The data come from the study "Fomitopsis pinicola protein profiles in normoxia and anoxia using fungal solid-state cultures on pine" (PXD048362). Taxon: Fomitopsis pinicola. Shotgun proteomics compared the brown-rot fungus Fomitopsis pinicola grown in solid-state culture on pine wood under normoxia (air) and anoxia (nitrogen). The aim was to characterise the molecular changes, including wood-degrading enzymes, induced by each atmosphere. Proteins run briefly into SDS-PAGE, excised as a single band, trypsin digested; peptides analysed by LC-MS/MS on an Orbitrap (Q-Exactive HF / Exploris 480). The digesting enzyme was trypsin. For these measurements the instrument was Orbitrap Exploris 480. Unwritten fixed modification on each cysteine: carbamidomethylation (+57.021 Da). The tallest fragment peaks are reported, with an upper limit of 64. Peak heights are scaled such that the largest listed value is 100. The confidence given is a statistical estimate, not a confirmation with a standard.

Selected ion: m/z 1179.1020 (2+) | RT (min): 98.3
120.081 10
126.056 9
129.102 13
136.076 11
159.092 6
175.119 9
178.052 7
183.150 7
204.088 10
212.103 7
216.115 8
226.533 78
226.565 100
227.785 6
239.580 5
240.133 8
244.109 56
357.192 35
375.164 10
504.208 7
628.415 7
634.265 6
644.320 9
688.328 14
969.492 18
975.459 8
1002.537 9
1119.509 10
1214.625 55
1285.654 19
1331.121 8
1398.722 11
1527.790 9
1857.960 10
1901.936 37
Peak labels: 136.076 -> imm. Y, 159.092 -> imm. W, 175.119 -> y1, 212.103 -> int. PN, 216.115 -> a2, 244.109 -> b2, 357.192 -> b3, 375.164 -> int. PNY, 504.208 -> int. PNYE, 628.415 -> y5, 688.328 -> int. PNYELA, 1002.537 -> y8, 1214.625 -> y10, 1285.654 -> y11, 1398.722 -> y12, 1527.790 -> y13, 1901.936 -> y16
Likeliest peptide: GWIVPNYELAPDMQDVQILR (confidence 0.99)
Mods: none
Molecular formula: C107H165N27O31S
Mass error: +0.4 ppm
Intensity explained: 49%
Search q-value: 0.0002